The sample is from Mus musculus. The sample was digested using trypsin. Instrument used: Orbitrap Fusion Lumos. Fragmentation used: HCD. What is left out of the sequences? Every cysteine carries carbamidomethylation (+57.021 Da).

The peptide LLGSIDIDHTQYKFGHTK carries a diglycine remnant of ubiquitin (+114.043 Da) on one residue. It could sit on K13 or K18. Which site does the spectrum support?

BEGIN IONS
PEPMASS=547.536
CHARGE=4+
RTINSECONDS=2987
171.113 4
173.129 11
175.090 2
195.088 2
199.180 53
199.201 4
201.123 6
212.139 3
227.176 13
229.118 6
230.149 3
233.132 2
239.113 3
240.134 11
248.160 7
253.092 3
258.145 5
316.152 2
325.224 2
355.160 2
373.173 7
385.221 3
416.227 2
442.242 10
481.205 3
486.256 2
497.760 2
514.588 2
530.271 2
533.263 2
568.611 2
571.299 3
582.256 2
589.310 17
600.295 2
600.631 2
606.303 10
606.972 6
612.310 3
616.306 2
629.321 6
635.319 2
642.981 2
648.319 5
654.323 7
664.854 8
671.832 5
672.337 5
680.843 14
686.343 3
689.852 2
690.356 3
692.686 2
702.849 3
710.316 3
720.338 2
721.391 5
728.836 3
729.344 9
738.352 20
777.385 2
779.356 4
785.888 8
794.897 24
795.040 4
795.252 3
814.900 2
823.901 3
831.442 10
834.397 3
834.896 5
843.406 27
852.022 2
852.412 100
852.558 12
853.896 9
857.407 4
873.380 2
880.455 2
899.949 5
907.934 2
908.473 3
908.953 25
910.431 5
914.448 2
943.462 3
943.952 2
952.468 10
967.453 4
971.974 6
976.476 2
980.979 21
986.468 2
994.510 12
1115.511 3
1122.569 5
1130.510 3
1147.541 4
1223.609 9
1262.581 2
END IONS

K13 bears the modification, and the peptide is LLGSIDIDHTQYK[+114.0429]FGHTK. When tested against y2 at 248.160, y4 at 442.242 and y5 at 589.310, the placement at K13 holds and the placement at K18 does not.

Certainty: very high
Fragment annotation: 852.412 [y13++], 199.180 [a2], 843.406 [y13-H2O++], 908.953 [y14++], 794.897 [y12++], 980.979 [y16++], 738.352 [y11++], 589.310 [y5], 680.843 [y10++], 227.176 [b2], 994.510 [y7], 173.129 [SI-CO internal], 240.134 [LGS-H2O internal], 442.242 [y4], 606.303 [y14+++], 831.442 [y6], 952.468 [y15++], 729.344 [y11-H2O++], 1223.609 [y9], 785.888 [y12-H2O++], 248.160 [y2], 373.173 [GSID internal], 654.323 [y16+++], 201.123 [SI internal], 971.974 [y16-H2O++], 229.118 [ID internal], 899.949 [y14-H2O++], 1122.569 [y8], 672.337 [y10-NH3++], 258.145 [LGS internal], 671.832 [y10-H2O++], 171.113 [LG internal], 385.221 [y3], 239.113 [HT internal], 612.310 [y9++], 253.092 [DH internal], 230.149 [y2-H2O], 943.462 [y15-H2O++], 571.299 [y5-H2O], 481.205 [DIDH internal], 943.952 [y15-NH3++], 635.319 [y15+++], 316.152 [SID internal], 497.760 [y7++], 568.611 [y13+++], 195.088 [GH internal], 530.271 [y12+++], 416.227 [y6++]